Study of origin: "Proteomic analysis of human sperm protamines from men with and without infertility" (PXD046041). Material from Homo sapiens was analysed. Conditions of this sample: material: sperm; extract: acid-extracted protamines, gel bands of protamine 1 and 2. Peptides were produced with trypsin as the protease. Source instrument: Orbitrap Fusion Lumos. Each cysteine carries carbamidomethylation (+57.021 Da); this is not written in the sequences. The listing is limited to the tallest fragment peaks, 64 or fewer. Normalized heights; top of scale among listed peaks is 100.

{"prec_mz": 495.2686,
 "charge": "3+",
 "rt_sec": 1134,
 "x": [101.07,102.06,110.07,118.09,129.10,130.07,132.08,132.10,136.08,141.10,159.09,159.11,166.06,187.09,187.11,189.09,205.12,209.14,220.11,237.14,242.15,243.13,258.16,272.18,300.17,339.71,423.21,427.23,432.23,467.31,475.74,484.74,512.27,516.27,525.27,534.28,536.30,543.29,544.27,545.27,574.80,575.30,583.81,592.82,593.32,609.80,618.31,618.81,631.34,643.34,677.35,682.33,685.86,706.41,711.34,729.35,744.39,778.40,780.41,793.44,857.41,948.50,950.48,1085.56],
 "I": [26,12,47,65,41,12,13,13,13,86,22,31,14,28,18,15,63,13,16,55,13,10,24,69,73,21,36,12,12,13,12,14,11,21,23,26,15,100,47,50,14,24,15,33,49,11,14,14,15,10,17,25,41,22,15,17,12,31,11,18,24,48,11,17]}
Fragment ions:
y1 +V: 118.09
y2 +S: 205.12
y7: 778.40
y9 +GL: 948.50
y10 +H: 1085.56
y10++: 543.29
y11++ +V: 592.82
y12++ +W: 685.86
b2 +LW: 300.17
b4 +VH: 536.30
b5 +G: 593.32
b6 +L: 706.41
b7 +S: 793.44
y2-H2O: 187.11
y10-H2O++: 534.28
y12-NH3++: 677.35
b11-H2O++: 631.34
a2: 272.18
TS internal: 189.09
VH-CO internal: 209.14
VH internal: 237.14
WVH internal: 423.21
immonium Q: 101.07
immonium E: 102.06
immonium H: 110.07
immonium W: 159.09
Call: LWVHGLSKEQTSV
Confidence in the match: near certain, 99%
Chemical formula: C67H106N18O20 | Monoisotopic mass: 1482.7831 Da | Mass error: +0.6 ppm | Cleavages seen: 9 of 12 | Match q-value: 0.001 | Protein match: Semenogelin-1 (SEMG1, P04279) | Protein positions: 166-178 | Protein's organism: Homo sapiens | Specificity: one end was not made by the enzyme | Stretches of unproven order: K8-T11